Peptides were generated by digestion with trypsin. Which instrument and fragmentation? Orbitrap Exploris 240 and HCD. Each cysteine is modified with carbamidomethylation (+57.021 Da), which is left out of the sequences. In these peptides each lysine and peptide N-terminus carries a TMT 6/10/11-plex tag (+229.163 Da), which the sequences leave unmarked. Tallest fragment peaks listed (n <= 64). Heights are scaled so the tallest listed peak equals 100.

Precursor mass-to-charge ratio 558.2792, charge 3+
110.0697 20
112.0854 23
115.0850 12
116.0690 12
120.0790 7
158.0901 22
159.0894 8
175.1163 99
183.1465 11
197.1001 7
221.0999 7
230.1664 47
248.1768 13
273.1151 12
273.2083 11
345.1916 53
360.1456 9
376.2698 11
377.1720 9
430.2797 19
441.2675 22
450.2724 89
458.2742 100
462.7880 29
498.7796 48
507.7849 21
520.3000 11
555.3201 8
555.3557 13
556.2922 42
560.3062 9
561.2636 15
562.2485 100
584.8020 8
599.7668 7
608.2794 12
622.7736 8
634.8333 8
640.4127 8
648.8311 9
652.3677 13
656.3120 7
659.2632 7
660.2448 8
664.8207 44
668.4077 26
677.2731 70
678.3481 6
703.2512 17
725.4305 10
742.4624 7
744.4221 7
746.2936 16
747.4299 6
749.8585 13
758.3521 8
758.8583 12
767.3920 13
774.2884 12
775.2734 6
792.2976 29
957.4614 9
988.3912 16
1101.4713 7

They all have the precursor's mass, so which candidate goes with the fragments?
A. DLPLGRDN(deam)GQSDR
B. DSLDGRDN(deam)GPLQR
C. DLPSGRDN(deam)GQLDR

Candidate A. b and y ions matched: 17 for A, 4 for B and 6 for C.

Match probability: 99%
Annotation: 112.0854 [Imm-R-NH3] | 158.0901 [y1-NH3] | 175.1163 [y1] | 230.1664 [cleaved tag] | 273.1151 [y2-NH3] | 345.1916 [b1] | 360.1456 [y3-NH3] | 377.1720 [y3] | 430.2797 [a2] | 441.2675 [b6(2+)] | 458.2742 [b2] | 498.7796 [b7(2+)] | 555.3201 [b3] | 556.2922 [b8(2+)] | 562.2485 [y5] | 584.8020 [b9(2+)] | 599.7668 [y11-NH3(2+)] | 608.2794 [y11(2+)] | 640.4127 [a4] | 648.8311 [b10(2+)] | 656.3120 [y12-NH3(2+)] | 659.2632 [y6-H2O] | 660.2448 [y6-NH3] | 664.8207 [y12(2+)] | 668.4077 [b4] | 677.2731 [y6] | 725.4305 [b5] | 749.8585 [b12(2+)] | 774.2884 [y7-H2O] | 775.2734 [y7-NH3] | 792.2976 [y7] | 988.3912 [y9-NH3] | 1101.4713 [y10-NH3]